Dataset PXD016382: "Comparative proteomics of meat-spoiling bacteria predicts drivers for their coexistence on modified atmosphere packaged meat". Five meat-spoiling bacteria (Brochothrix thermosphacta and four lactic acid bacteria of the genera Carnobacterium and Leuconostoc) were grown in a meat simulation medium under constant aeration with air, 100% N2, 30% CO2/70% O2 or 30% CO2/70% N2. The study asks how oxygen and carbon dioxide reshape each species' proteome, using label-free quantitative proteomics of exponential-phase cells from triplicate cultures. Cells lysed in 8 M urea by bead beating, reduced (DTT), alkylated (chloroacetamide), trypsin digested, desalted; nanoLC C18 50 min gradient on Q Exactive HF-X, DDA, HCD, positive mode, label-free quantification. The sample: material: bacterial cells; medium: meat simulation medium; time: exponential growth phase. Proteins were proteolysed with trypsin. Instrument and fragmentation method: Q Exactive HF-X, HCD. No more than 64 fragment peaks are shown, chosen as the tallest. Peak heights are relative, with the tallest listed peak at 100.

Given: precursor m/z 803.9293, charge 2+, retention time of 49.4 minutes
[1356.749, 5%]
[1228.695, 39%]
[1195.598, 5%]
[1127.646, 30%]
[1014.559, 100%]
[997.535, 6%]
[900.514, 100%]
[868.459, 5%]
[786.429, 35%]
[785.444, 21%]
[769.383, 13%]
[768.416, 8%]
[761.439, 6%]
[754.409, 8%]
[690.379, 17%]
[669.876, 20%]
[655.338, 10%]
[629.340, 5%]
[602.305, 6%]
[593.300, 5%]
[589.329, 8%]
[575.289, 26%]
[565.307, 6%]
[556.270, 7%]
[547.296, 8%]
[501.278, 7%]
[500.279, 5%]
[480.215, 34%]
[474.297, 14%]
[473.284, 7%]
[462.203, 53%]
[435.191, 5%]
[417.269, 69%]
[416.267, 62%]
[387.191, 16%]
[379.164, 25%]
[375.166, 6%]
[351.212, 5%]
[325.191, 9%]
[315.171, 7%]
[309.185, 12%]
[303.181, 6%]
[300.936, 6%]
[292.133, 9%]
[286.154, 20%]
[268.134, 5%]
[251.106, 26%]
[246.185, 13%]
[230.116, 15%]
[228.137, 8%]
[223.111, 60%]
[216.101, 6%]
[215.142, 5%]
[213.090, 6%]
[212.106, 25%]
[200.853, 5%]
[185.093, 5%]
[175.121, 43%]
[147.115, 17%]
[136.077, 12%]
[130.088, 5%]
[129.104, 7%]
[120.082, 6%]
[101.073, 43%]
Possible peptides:
  SYQTINPLTDEVVK [99%]
Modifications: none
Chemical formula: C71H115N17O25
Monoisotopic mass: 1605.8250 Da
Mass error: +11.8 ppm
Matched intensity: 69%
Stretches of unproven order: S1-Y2, P7-L8, E11-V12
Identified fragments:
  101.073 immonium Q
  129.104 y1-H2O
  130.088 y1-NH3
  136.077 immonium Y
  147.115 y1
  212.106 internal NP
  215.142 internal TI
  223.111 a2
  228.137 internal IN
  230.116 internal QT
  246.185 y2
  251.106 b2
  292.133 internal YQ
  325.191 internal INP
  379.164 b3
  462.203 b4-H2O
  474.297 y4
  480.215 b4
  556.270 internal PLTDE
  565.307 a5
  575.289 b5-H2O
  589.329 y5
  593.300 b5
  655.338 internal PLTDEV
  669.876 y12-H2O++
  690.379 y6
  785.444 y7-H2O
  786.429 y7-NH3
  900.514 y8
  997.535 y9-NH3
  1014.559 y9
  1127.646 y10
  1228.695 y11
  1356.749 y12